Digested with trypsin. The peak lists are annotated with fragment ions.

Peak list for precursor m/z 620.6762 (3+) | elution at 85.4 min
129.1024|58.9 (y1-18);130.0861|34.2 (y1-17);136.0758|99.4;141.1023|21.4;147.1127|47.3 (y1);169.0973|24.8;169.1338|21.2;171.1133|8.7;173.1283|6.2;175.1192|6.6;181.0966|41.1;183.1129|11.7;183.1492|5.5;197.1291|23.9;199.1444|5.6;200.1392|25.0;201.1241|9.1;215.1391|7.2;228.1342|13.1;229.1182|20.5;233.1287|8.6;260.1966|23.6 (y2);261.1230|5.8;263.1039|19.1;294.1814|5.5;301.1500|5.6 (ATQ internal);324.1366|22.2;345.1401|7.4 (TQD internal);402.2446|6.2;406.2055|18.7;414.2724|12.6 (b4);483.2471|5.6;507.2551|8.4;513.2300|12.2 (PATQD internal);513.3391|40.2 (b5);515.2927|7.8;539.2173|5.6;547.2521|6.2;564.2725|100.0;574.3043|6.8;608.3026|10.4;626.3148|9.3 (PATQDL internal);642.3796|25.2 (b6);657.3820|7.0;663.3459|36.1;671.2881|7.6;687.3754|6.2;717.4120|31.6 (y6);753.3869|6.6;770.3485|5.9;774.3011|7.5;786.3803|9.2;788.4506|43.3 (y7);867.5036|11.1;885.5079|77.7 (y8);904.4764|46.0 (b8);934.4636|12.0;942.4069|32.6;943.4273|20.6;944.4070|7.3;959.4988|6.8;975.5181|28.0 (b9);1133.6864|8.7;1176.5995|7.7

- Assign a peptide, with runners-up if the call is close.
  KSVVVEFDAPATQDLIK [99%]

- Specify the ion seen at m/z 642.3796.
  m/z 642.3796 is identified as b6, representing the first 6 residues (KSVVVE), charge 1+.

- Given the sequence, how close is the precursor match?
  +1.5 ppm, based on a calculated m/z of 620.6753.

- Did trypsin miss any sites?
  1, located after K1.